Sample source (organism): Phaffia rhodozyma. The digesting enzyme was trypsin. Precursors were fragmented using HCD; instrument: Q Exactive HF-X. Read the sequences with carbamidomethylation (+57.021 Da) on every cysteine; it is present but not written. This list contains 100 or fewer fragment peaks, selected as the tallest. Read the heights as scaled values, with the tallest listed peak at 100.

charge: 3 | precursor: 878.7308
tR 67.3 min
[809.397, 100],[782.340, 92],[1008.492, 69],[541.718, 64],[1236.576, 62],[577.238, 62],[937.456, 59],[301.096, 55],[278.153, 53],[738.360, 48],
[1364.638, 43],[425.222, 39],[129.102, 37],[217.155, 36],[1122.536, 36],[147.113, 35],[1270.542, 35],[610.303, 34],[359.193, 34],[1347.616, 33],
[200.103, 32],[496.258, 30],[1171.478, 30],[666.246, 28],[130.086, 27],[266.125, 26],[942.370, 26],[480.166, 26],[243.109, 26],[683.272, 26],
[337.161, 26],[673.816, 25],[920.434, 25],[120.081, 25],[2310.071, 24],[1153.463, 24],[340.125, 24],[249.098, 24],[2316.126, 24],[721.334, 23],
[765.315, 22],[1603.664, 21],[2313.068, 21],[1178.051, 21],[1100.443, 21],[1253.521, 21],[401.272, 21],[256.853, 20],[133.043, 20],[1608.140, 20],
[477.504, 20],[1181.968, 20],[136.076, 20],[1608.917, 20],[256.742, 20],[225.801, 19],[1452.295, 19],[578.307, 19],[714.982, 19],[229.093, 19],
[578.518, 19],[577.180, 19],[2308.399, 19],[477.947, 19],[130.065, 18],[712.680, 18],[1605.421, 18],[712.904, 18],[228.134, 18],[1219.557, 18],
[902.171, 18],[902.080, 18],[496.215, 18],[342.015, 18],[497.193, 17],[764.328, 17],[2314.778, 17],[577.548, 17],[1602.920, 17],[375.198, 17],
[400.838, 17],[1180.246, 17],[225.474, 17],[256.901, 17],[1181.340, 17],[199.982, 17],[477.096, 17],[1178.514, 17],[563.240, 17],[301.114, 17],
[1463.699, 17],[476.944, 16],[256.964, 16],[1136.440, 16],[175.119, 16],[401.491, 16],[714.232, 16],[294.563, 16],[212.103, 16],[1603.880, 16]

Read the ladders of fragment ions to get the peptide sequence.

The neutral mass calculated from the precursor m/z 878.7308 and charge 3+ is 2633.171 Da.

y ladder from the C-terminus, baseline water + proton = 19.018:
y1 147.113: +128.095 = K
y2 278.153: +131.040 = M
y3 425.222: +147.069 = F
y4 496.258: +71.036 = A
y5 610.303: +114.045 = N
y6 738.360: +128.057 = Q
y7 809.397: +71.037 = A
y8 937.456: +128.059 = Q
y9 1008.492: +71.036 = A
y10 1122.536: +114.044 = N
y11 1236.576: +114.040 = N
y12 1364.638: +128.062 = Q
y13 1463.699: +99.061 = V
Gap between the last y ion and the whole peptide (MH+): 1170.48 = a stretch of undetermined residues

b ladder from the N-terminus, baseline proton = 1.007:
b2 266.125: +265.118 = a gap that fits H + Q (order open)
b3 337.161: +71.036 = A
b4 497.193: +160.032 = C(+57.02)
b5 683.272: +186.079 = W
b6 782.340: +99.068 = V
b7 942.370: +160.030 = C(+57.02)
b9 1100.443: +158.073 = a gap that fits A + S, or G + T (order open)
b10 1171.478: +71.035 = A
b11 1270.542: +99.064 = V

Putting the steps together: [gap 265.118]ACWVC[gap 158.073]AVQNNAQAQNAFMK. This is not a full sequence.

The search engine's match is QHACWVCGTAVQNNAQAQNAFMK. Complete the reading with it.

The gap of 265.118 is QH, calculated 265.117.
The gap of 158.073 is GT, calculated 158.069.
Peptide mass: 2633.169 Da (calculated).

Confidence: very high, 99%
Marked peaks: 809.40 y7, 782.34 b6, 1008.49 y9, 541.72 b9-H2O++, 1236.58 y11, 577.24 b10-H2O++, 937.46 y8, 278.15 y2, 738.36 y6, 1364.64 y12, 425.22 y3, 129.10 y1-H2O, 1122.54 y10, 147.11 y1, 1270.54 b11, 610.30 y5, 1347.62 y12-NH3, 200.10 int(AQ), 496.26 y4, 1171.48 b10, 666.25 b5-NH3, 130.09 y1-NH3, 266.13 b2, 942.37 b7, 480.17 b4-NH3, 243.11 int(QN), 683.27 b5, 337.16 b3, 920.43 y8-NH3, 120.08 imm(F), 1153.46 b10-H2O, 249.10 b4++, 721.33 y6-NH3, 765.32 b6-NH3, 1100.44 b9, 1253.52 b11-NH3, 133.04 imm(C(cam)), 229.09 int(NN), 228.13 int(VQ), 1219.56 y11-NH3, 497.19 b4, 764.33 b6-H2O, 1463.70 y13